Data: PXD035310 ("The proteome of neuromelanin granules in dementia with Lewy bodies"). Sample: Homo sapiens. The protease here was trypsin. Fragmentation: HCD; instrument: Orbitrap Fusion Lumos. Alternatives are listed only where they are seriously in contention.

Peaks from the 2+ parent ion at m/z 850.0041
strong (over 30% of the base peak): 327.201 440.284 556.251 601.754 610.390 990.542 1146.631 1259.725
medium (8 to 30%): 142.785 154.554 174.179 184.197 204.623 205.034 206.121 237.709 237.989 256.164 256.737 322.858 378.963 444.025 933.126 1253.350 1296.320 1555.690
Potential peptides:
  (+57.02)-VVALIGVATAADTLVTK [40%]
Assignments:
- b2, 256.164
- b3, 327.201
- b4, 440.284
- b6, 610.390
- y10, 990.542
- y12, 1146.631
- y13, 1259.725